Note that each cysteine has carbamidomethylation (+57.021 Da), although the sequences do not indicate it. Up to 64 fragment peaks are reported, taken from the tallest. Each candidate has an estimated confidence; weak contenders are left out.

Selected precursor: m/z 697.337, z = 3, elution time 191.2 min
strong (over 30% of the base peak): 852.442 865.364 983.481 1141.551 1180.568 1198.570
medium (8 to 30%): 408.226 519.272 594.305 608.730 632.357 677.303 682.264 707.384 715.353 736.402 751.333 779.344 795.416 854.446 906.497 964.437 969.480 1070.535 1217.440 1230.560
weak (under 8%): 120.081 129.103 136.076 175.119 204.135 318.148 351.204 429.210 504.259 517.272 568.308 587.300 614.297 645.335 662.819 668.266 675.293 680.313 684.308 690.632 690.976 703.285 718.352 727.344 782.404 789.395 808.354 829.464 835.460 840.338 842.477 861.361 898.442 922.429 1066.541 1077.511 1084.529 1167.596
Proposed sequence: VAM(+15.99)IGSGM(+15.99)IGGTMGYLCALR
Chance of being right: 0.99
Competing matches: none found
Modifications: oxidation on M3 and oxidation on M8
Monoisotopic mass: 2088.9829 Da
Share of listed intensity explained: 47%
Order not shown by the fragments: V1-M3, I4-M8, C17-L19
Peak identities:
mz,ion
852.442,y7
1180.568,y11-H2O
983.481,y8
1141.551,y10
1198.570,y11
632.357,y5
795.416,y6
779.344,b8
519.272,y4
1084.529,y9
318.148,b3
175.119,y1
614.297,b7-H2O
136.076,imm. Y
568.308,b7-CH4SO

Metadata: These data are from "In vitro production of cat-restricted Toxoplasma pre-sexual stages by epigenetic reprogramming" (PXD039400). Species listed for the study: Homo sapiens and Toxoplasma gondii RH. Sample details: strain: RH AP2XII-1 mAID / AP2XI-2 mAID; material: infected human foreskin fibroblast cells; genotype: AP2XII-1 and AP2XI-2 conditional double knockdown (auxin-inducible degron); treatment: indole-3-acetic acid (AP2 depletion); time: 48 h; medium: DMEM with 10% fetal bovine serum. The protein sample was treated with trypsin for digestion. Spectra were acquired on Q Exactive HF.